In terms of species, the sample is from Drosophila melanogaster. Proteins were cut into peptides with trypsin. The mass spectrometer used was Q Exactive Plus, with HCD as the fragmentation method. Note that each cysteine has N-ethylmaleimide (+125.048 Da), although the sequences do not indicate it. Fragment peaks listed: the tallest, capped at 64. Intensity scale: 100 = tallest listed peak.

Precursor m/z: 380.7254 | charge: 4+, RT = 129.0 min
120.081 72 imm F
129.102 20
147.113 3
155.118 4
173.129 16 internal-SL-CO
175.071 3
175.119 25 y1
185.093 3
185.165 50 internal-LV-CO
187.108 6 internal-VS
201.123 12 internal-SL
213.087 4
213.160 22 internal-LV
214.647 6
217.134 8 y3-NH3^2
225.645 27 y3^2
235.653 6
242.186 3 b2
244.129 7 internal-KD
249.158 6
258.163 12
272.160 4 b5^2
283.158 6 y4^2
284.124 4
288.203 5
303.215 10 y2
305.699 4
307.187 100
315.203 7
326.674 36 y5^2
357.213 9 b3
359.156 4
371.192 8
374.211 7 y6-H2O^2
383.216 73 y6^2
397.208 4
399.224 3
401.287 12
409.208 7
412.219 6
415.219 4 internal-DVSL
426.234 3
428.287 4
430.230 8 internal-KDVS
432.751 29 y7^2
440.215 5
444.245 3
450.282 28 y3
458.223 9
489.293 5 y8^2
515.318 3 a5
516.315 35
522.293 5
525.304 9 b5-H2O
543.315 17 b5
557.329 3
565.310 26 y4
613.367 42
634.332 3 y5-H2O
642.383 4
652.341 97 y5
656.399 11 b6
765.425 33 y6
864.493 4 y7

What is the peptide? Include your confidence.
IKDVSLVLSDFKR
Confidence: 0.98
Lower-ranked matches: none in contention

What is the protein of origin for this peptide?
LD11307p (Dmel\CG8545, A1Z909), residues 294 to 306.